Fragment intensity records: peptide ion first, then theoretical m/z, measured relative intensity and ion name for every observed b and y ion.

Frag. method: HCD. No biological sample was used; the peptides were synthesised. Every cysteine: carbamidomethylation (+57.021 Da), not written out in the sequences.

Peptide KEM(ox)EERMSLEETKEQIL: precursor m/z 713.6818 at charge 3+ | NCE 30
132.1019, Intensität 60.31 "y1"
245.1860, Intensität 45.29 "y2"
258.1448, Intensität 21.59 "b2"
575.7652, Intensität 31.87 "b9^2"
640.2865, Intensität 47.93 "b10^2"
704.8078, Intensität 73.74 "b11^2"
755.3316, Intensität 100.00 "b12^2"
819.3665, Intensität 81.54 "b6"
819.3791, Intensität 81.54 "b13^2"
883.9004, Intensität 63.13 "b14^2"
941.4503, Intensität 56.26 "y15^2"
947.9297, Intensität 57.93 "b15^2"
989.5150, Intensität 23.68 "y8"
1004.4717, Intensität 14.23 "b16^2"
1005.9716, Intensität 58.19 "y16^2"

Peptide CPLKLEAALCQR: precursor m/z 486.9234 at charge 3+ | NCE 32
175.1190, Intensität 31.74 "y1"
232.1077, Intensität 7.48 "y3^2"
288.6497, Intensität 7.26 "y4^2"
303.1775, Intensität 15.48 "y2"
371.1747, Intensität 18.10 "b3"
406.7204, Intensität 7.41 "b7^2"
463.2082, Intensität 100.00 "y3"
499.2697, Intensität 12.17 "b4"
544.7977, Intensität 15.82 "y9^2"
576.2922, Intensität 82.76 "y4"
601.3397, Intensität 10.53 "y10^2"
647.3293, Intensität 52.64 "y5"
649.8661, Intensität 9.88 "y11^2"
718.3665, Intensität 39.16 "y6"
741.3964, Intensität 9.80 "b6"
812.4335, Intensität 6.73 "b7"
847.4091, Intensität 19.57 "y7"
883.4706, Intensität 9.36 "b8"
960.4931, Intensität 16.20 "y8"

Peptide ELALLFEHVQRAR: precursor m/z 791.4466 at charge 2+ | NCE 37
175.1190, Intensität 46.48 "y1"
243.1339, Intensität 65.04 "b2"
246.1561, Intensität 12.78 "y2"
314.1711, Intensität 100.00 "b3"
383.7252, Intensität 37.04 "y6^2"
427.2551, Intensität 30.91 "b4"
448.2465, Intensität 7.57 "y7^2"
521.7807, Intensität 11.51 "y8^2"
530.3157, Intensität 5.21 "y4"
540.3392, Intensität 8.42 "b5"
578.3227, Intensität 9.23 "y9^2"
629.3842, Intensität 5.65 "y5"
634.8647, Intensität 16.15 "y10^2"
670.3833, Intensität 16.71 "y11^2"
726.9254, Intensität 23.16 "y12^2"
766.4431, Intensität 24.93 "y6"
895.4857, Intensität 11.45 "y7"
1042.5541, Intensität 26.15 "y8"
1155.6382, Intensität 13.70 "y9"
1336.7372, Intensität 4.99 "b11"

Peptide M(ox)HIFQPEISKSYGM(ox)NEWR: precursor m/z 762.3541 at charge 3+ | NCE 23
175.1190, Intensität 4.73 "y1"
285.1016, Intensität 60.40 "b2"
361.1983, Intensität 23.47 "y2"
398.1856, Intensität 49.93 "b3"
450.2076, Intensität 6.51 "b7^2"
637.2852, Intensität 17.04 "y10^2"
673.3126, Intensität 26.95 "b5"
806.8749, Intensität 41.80 "y13^2"
808.3406, Intensität 16.71 "y6"
870.9041, Intensität 9.48 "y14^2"
944.4384, Intensität 100.00 "y15^2"
971.4040, Intensität 6.00 "y7"
1000.9803, Intensität 73.97 "y16^2"
1012.4921, Intensität 8.00 "b8"
1058.4360, Intensität 25.54 "y8"

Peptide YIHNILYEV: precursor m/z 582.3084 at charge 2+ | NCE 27
118.0863, Intensität 38.57 "y1"
247.1288, Intensität 22.56 "y2"
277.1547, Intensität 6.95 "b2"
321.1739, Intensität 2.16 "b5^2"
377.7159, Intensität 6.77 "b6^2"
410.1922, Intensität 15.80 "y3"
414.2136, Intensität 9.47 "b3"
459.2476, Intensität 4.83 "b7^2"
523.7689, Intensität 7.39 "b8^2"
528.2565, Intensität 17.88 "b4"
641.3406, Intensität 64.84 "b5"
754.4246, Intensität 100.00 "b6"
917.4880, Intensität 76.17 "b7"
1046.5305, Intensität 56.88 "b8"

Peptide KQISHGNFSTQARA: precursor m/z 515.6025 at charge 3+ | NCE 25
326.1823, Intensität 25.90 "b6^2"
383.2037, Intensität 28.32 "b7^2"
456.7379, Intensität 55.18 "b8^2"
500.2540, Intensität 38.72 "b9^2"
546.2994, Intensität 38.87 "y5"
588.2812, Intensität 25.34 "y11^2"
594.3358, Intensität 16.81 "b5"
633.3315, Intensität 61.52 "y6"
644.8233, Intensität 28.30 "y12^2"
708.8525, Intensität 100.00 "y13^2"
780.3999, Intensität 26.42 "y7"
894.4428, Intensität 15.19 "y8"

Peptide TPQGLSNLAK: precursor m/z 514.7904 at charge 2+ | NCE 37
147.1128, Intensität 40.04 "y1"
199.1077, Intensität 22.07 "b2"
218.1499, Intensität 36.45 "y2"
323.2001, Intensität 1.28 "y6^2"
327.1663, Intensität 6.46 "b3"
331.2340, Intensität 13.57 "y3"
384.1878, Intensität 8.26 "b4"
415.7402, Intensität 3.33 "y8^2"
445.2769, Intensität 10.97 "y4"
464.2665, Intensität 67.68 "y9^2"
497.2718, Intensität 6.26 "b5"
532.3090, Intensität 35.72 "y5"
584.3038, Intensität 3.09 "b6"
645.3930, Intensität 11.31 "y6"
698.3468, Intensität 12.01 "b7"
702.4145, Intensität 100.00 "y7"
811.4308, Intensität 3.66 "b8"
830.4730, Intensität 36.47 "y8"
927.5258, Intensität 5.50 "y9"